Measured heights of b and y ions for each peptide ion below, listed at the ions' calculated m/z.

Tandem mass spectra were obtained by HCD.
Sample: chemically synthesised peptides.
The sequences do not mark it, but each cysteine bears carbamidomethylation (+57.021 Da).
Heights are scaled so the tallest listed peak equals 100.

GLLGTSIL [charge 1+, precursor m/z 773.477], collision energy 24
132.10   5.00 <y1>
245.19   5.00 <y2>
284.20   2.00 <b3>
332.22   2.00 <y3>
341.22   2.00 <b4>
433.27   8.00 <y4>
442.27   27.00 <b5>
490.29   20.00 <y5>
529.30   37.01 <b6>
603.37   25.00 <y6>
642.38   100.00 <b7>

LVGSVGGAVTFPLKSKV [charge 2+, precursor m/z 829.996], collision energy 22
213.16   14.00 <b2>
246.18   9.00 <y2>
270.18   6.00 <b3>
333.21   24.00 <y3>
357.21   18.01 <b4>
456.28   18.01 <b5>
461.31   10.00 <y4>
513.30   5.00 <b6>
570.32   3.00 <b7>
602.36   7.00 <y12^2+>
641.36   10.00 <b8>
651.89   8.00 <y13^2+>
671.45   54.00 <y6>
695.41   11.00 <y14^2+>
707.41   3.00 <b15^2+>
723.92   100.00 <y15^2+>
740.43   16.00 <b9>
771.46   71.00 <b16^2+>
773.45   15.00 <y16^2+>
818.51   22.00 <y7>
919.56   30.00 <y8>
988.55   13.00 <b11>
1018.63   18.01 <y9>
1089.67   5.00 <y10>
1146.69   14.00 <y11>
1198.68   3.00 <b13>
1203.71   58.01 <y12>
1302.78   11.00 <y13>
1326.78   6.00 <b14>
1413.81   5.00 <b15>
1446.83   10.00 <y15>

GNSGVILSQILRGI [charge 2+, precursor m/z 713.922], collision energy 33
172.07   12.00 <b2>
189.12   2.00 <y2>
259.10   9.00 <b3>
316.13   8.00 <b4>
345.22   24.00 <y3>
415.19   17.00 <b5>
458.31   20.00 <y4>
528.28   8.00 <b6>
571.39   15.00 <y5>
641.36   3.00 <b7>
699.45   18.99 <y6>
786.48   83.98 <y7>
899.57   93.99 <y8>
969.54   1.00 <b10>
1012.65   100.00 <y9>
1111.72   11.00 <y10>
1168.74   14.00 <y11>
1255.77   7.00 <y12>

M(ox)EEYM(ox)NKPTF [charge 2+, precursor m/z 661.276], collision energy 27
166.09   18.99 <y1>
267.13   20.00 <y2>
277.09   83.01 <b2>
364.19   100.00 <y3>
406.13   77.00 <b3>
458.72   5.00 <y7^2+>
479.69   3.00 <b7^2+>
492.28   22.00 <y4>
523.24   2.00 <y8^2+>
528.21   10.00 <b8^2+>
569.19   22.00 <b4>
578.74   28.00 <b9^2+>
606.32   31.01 <y5>
716.23   16.00 <b5>
753.36   43.99 <y6>
830.27   13.00 <b6>
916.42   79.98 <y7>
958.36   22.00 <b7>
1045.47   70.02 <y8>
1055.42   3.00 <b8>
1156.46   8.00 <b9>
1174.51   16.00 <y9>

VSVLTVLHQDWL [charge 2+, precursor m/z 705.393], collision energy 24
132.10   16.00 <y1>
187.11   34.01 <b2>
286.18   50.98 <b3>
318.18   48.00 <y2>
399.26   31.01 <b4>
433.21   3.00 <y3>
500.31   13.00 <b5>
546.81   35.01 <b10^2+>
562.81   6.00 <y9^2+>
599.38   11.00 <b6>
612.34   10.00 <y10^2+>
639.85   73.00 <b11^2+>
655.86   3.00 <y11^2+>
698.33   37.01 <y5>
712.46   6.00 <b7>
811.41   42.99 <y6>
849.52   9.00 <b8>
910.48   35.01 <y7>
977.58   9.00 <b9>
1011.53   93.99 <y8>
1092.60   100.00 <b10>
1124.61   58.98 <y9>
1223.68   20.00 <y10>
1278.68   20.00 <b11>
1310.71   13.00 <y11>

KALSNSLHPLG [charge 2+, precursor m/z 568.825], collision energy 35
189.12   11.00 <y2>
200.14   12.00 <b2>
286.18   100.00 <y3>
313.22   8.00 <b3>
400.26   3.00 <b4>
423.24   14.00 <y4>
426.24   31.01 <b8^2+>
474.77   9.00 <b9^2+>
514.30   3.00 <b5>
531.31   8.00 <b10^2+>
536.32   2.00 <y5>
601.33   4.00 <b6>
623.35   3.00 <y6>
714.41   21.00 <b7>
737.39   6.00 <y7>
824.43   17.00 <y8>
851.47   54.98 <b8>
937.51   18.01 <y9>
1008.55   21.00 <y10>

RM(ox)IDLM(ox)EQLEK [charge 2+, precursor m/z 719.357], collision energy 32
147.11   100.00 <y1>
276.16   68.99 <y2>
304.14   4.00 <b2>
389.24   56.98 <y3>
396.69   32.01 <b6^2+>
417.23   8.00 <b3>
461.21   30.00 <b7^2+>
517.30   18.01 <y4>
525.24   18.01 <b8^2+>
532.25   43.99 <b4>
581.78   12.00 <b9^2+>
645.34   50.98 <b5>
646.34   37.01 <y5>
792.37   49.00 <b6>
906.46   21.00 <y7>
1021.49   8.00 <y8>
1049.48   45.00 <b8>
1134.57   12.00 <y9>
1162.56   18.01 <b9>
1291.60   14.00 <b10>

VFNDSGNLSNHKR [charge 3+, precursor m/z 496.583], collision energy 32
175.12   21.00 <y1>
247.14   21.00 <b2>
303.21   10.00 <y2>
377.72   3.00 <y6^2+>
434.74   3.00 <y7^2+>
440.27   7.00 <y3>
463.25   14.00 <y8^2+>
506.77   54.00 <y9^2+>
554.32   12.00 <y4>
564.28   32.01 <y10^2+>
621.30   100.00 <y11^2+>
641.35   39.99 <y5>
694.84   56.98 <y12^2+>
754.43   18.99 <y6>
868.47   11.00 <y7>
925.50   20.00 <y8>
1012.53   21.00 <y9>
1127.56   9.00 <y10>

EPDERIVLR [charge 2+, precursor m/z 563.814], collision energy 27
175.12   10.00 <y1>
288.20   2.00 <y2>
328.73   5.00 <y5^2+>
387.27   3.00 <y3>
393.25   73.00 <y6^2+>
450.77   16.00 <y7^2+>
499.29   100.00 <y8^2+>
500.36   3.00 <y4>
952.51   4.00 <b8>